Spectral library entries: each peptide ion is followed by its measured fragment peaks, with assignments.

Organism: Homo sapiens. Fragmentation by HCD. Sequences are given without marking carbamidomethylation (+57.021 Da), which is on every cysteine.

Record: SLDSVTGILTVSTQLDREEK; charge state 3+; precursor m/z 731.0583
128.108, 5 / 129.103, 7 <y1-H2O> / 130.087, 5 <y1-NH3> /
147.114, 6 <y1> / 169.098, 5 / 173.130, 100 <a2> /
201.125, 25 <b2> / 203.068, 6 <internal DS> / 227.177, 6 <internal IL> /
240.136, 7 / 258.146, 5 <y2-H2O> / 272.162, 7 <internal TGI> /
284.127, 5 / 298.141, 4 <b3-H2O> / 310.179, 6 /
316.153, 9 <b3> / 327.169, 4 / 344.129, 4 /
385.175, 7 <b4-H2O> / 403.183, 4 <b4> / 433.207, 4 /
440.251, 4 / 454.271, 4 / 561.303, 16 <y4> /
676.330, 5 <y5> / 709.883, 6 <y12++> / 789.414, 5 <y6> /
794.937, 5 <y14++> / 845.460, 12 <y15++> / 917.477, 4 <y7> /
938.512, 5 <y17++> / 951.471, 5 / 977.459, 5 /
996.026, 8 <y18++> / 1018.523, 8 <y8> / 1087.544, 4 <y9-H2O> /
1105.556, 24 <y9> / 1204.626, 9 <y10> / 1305.673, 13 <y11> /
1418.759, 8 <y12>
Certainty: 0.99